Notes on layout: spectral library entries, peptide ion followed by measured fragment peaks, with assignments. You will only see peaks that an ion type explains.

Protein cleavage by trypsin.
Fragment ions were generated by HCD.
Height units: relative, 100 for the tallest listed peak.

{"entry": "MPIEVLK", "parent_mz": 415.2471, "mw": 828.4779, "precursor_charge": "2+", "mzs": [70.066, 72.082, 84.082, 86.097, 104.053, 129.103, 130.087, 147.113, 183.149, 185.165, 211.144, 213.160, 260.197, 340.187, 342.205, 349.726, 359.266, 439.255, 488.308, 601.393, 698.445], "intensities": [50, 63, 12, 64, 100, 17, 13, 21, 19, 33, 12, 29, 10, 22, 6, 33, 7, 19, 13, 13, 24], "ann": ["imm. P", "imm. V", "imm. K-NH3", "imm. L/I", "imm. M", "y1-H2O", "y1-NH3", "y1", "int. PI-CO", "int. VL-CO", "int. PI", "int. VL", "y2", "int. PIE", "int. IEV", "y6++", "y3", "int. PIEV", "y4", "y5", "y6"]}
Confidence in the match: secure

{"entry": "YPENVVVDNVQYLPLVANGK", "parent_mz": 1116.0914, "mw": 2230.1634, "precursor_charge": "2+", "mzs": [204.135, 211.144, 227.103, 310.212, 318.177, 341.146, 381.249, 389.214, 390.163, 440.216, 488.283, 504.210, 539.282, 575.286, 603.277, 674.348, 681.397, 698.420, 702.343, 811.501, 974.570, 1257.613, 1529.838], "intensities": [14, 11, 12, 18, 25, 32, 10, 42, 10, 39, 18, 20, 19, 30, 30, 12, 12, 100, 21, 23, 17, 9, 18], "ann": ["y2", "int. LP", "int. PE", "int. PLV", "y3", "int. PEN", "int. PLVA", "y4", "b3", "int. PENV", "y5", "b4", "int. PENVV", "a5", "b5", "a6", "y7-NH3", "y7", "b6", "y8", "y9", "b11", "y14"]}
Confidence in the match: secure

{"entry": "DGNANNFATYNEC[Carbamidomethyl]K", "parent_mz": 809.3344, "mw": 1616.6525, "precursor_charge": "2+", "mzs": [120.081, 129.102, 130.087, 136.076, 147.113, 172.072, 173.056, 186.088, 216.098, 244.093, 269.090, 287.099, 289.134, 307.144, 358.136, 376.163, 418.176, 436.187, 455.154, 533.204, 550.230, 569.195, 713.292, 716.267, 797.322, 814.338, 867.371, 885.378, 1032.443, 1146.490, 1260.531], "intensities": [31, 17, 14, 31, 23, 13, 21, 15, 12, 12, 20, 73, 11, 79, 35, 11, 31, 19, 15, 18, 71, 29, 66, 13, 13, 78, 13, 100, 45, 33, 28], "ann": ["imm. F", "y1-H2O", "y1-NH3", "imm. Y", "y1", "int. GN", "b2", "int. NA", "int. NE-CO", "int. NE", "b3-H2O", "b3", "y2-H2O", "y2", "b4", "int. NNF", "y3-H2O", "y3", "b5-NH3", "y4-NH3", "y4", "b6-NH3", "y5", "b7-NH3", "y6-NH3", "y6", "y7-H2O", "y7", "y8", "y9", "y10"]}
Confidence in the match: secure